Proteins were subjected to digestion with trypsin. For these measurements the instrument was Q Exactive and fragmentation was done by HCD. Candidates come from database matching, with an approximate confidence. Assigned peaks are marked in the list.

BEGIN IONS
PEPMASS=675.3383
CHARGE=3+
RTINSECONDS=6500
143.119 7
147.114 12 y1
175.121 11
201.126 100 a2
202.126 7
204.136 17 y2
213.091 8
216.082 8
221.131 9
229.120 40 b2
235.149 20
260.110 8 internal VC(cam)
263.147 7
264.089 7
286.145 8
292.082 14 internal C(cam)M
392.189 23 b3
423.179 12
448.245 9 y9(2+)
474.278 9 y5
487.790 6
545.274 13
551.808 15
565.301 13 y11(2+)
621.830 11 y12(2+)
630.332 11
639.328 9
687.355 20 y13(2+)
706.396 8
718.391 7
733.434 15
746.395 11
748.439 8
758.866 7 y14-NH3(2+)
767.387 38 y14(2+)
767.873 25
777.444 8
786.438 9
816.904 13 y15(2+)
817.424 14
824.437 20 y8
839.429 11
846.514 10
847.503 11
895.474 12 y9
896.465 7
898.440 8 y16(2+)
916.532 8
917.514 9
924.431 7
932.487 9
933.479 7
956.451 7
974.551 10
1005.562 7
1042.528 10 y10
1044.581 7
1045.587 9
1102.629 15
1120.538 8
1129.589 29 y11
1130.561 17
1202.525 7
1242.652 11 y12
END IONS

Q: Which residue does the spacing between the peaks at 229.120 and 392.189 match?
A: Gap of 163.069 observed, consistent with residue mass 163.063 for tyrosine (Y).

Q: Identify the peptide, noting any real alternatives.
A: DIYVC(cam)MISFAHNVAAQGK - 99%